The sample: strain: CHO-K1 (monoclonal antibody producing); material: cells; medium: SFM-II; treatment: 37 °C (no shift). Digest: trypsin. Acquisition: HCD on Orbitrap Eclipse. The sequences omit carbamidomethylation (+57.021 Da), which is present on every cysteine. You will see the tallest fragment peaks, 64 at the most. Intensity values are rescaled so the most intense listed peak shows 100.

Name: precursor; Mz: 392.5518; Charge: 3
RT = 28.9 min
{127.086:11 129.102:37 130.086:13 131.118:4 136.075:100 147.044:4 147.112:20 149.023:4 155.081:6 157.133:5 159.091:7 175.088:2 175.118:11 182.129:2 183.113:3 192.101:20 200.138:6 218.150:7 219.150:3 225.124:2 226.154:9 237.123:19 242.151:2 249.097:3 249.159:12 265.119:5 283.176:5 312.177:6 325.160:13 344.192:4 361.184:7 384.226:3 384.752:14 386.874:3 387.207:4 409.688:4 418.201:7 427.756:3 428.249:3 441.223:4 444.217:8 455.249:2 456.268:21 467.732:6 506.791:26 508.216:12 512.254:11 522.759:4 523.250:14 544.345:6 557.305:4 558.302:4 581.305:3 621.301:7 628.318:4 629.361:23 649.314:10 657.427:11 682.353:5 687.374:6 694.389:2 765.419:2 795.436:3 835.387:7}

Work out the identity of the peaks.
- 147.112: y1+
- 218.150: y2+
- 629.361: y6+
- 427.756: y8++
- 456.268: y9++
- 506.791: y10++
- 265.119: b2+
- 129.102: y1-H2O+
- 130.086: y1-NH3+
- 200.138: y2-H2O+
- 428.249: y4-NH3+
- 237.123: a2+
- 386.874: precursor-NH3+++
- 127.086: GP-CO internal
- 155.081: GP internal
- 226.154: PK internal
- 283.176: GPK internal
- 384.226: TGPK internal
- 136.075: immonium Y
- 219.150: y2+ 13C
- 387.207: precursor-NH3+++ 13C

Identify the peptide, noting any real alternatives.
YTGPKPSNLAK
How sure: 0.99

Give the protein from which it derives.
UDP-glucuronosyltransferase (LOC100755423, G3IET7), residues 339 to 349.